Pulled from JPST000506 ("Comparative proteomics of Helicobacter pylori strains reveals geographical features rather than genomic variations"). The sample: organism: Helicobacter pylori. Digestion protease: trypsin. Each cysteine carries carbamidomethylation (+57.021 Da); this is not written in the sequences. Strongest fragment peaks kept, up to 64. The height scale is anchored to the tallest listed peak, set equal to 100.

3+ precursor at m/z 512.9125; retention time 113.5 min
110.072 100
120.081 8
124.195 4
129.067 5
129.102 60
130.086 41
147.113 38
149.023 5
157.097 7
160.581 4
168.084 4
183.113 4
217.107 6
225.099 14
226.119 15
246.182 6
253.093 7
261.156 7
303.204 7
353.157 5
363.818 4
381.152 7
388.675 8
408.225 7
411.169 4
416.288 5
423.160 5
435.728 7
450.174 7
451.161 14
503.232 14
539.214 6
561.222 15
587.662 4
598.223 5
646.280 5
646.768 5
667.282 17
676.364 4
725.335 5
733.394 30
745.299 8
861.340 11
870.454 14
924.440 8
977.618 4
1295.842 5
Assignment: GADHSAQHGMELGVK
How sure: 0.99
Chemical formula: C63H101N21O22S; Calculated monoisotopic mass: 1535.7151 Da; Error: +0.4 ppm; Explained intensity: 71%; Bond coverage: 10 of 14; Neutral mass: 1535.716 Da
Labelled peaks: 110.07: immonium H; 129.07: b2; 129.10: y1-H2O; 130.09: y1-NH3; 147.11: y1; 157.10: GV internal; 225.10: HS internal; 246.18: y2; 253.09: DH internal; 303.20: y3; 353.16: a4; 381.15: b4; 416.29: y4; 435.73: y8++; 450.17: b5-H2O; 539.21: b6; 561.22: b11++; 646.28: b13++; 667.28: b7; 676.36: y6; 733.39: y7; 870.45: y8